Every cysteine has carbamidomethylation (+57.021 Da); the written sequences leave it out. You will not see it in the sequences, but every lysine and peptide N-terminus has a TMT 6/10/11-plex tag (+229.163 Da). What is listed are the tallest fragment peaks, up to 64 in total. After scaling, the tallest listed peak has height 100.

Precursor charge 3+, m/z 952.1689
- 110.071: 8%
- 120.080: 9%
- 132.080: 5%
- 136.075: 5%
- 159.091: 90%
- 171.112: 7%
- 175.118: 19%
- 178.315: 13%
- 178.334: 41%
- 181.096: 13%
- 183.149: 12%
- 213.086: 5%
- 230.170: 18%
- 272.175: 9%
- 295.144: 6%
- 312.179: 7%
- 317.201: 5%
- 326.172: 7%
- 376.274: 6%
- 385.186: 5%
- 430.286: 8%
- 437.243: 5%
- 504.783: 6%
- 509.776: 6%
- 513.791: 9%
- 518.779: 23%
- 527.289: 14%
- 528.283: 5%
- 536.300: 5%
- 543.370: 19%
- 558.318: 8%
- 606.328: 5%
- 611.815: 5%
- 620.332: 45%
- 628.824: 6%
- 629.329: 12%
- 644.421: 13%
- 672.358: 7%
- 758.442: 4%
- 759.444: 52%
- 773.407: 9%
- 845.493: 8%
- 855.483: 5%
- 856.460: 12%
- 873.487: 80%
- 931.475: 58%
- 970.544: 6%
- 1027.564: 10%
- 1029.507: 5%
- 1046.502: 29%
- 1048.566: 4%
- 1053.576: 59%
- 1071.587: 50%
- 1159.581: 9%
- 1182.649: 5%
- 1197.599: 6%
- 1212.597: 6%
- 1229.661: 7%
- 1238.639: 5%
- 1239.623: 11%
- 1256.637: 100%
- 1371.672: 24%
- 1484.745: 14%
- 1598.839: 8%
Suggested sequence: SILTDNPTWIIDPIDGTTNFVHR
Posterior probability: 99%
Mods: only the fixed ones
Formula: C126[13C]4H201N32[15N]O39
Error: -0.5 ppm
Intensity explained: 72%
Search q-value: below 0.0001
Protein: Inositol monophosphatase 1 (IMPA1, P29218)
Taxon: Homo sapiens
Fragment matches:
m/z 175.118: y1+
m/z 312.179: y2+
m/z 558.318: y4+
m/z 672.358: y5+
m/z 773.407: y6+
m/z 931.475: y8+
m/z 1046.502: y9+
m/z 1159.581: y10+
m/z 1256.637: y11+
m/z 628.824: y11++
m/z 1371.672: y12+
m/z 1484.745: y13+
m/z 317.201: b1+
m/z 430.286: b2+
m/z 543.370: b3+
m/z 644.421: b4+
m/z 759.444: b5+
m/z 873.487: b6+
m/z 970.544: b7+
m/z 1071.587: b8+
m/z 1238.639: y11-H2O+
m/z 1239.623: y11-NH3+
m/z 855.483: b6-H2O+
m/z 856.460: b6-NH3+
m/z 1053.576: b8-H2O+
m/z 845.493: a6+
m/z 213.086: internal DP
m/z 326.172: internal IDP
m/z 385.186: internal PTW
m/z 528.283: internal WIID
m/z 110.071: imm(H)
m/z 120.080: imm(F)
m/z 159.091: imm(W)
m/z 230.170: cleaved tag

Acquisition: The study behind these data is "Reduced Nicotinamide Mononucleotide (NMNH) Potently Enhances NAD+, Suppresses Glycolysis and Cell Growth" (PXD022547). Sample: Homo sapiens. Proteolysis: trypsin. Fragmentation was carried out by HCD, with Orbitrap Fusion Lumos as the instrument.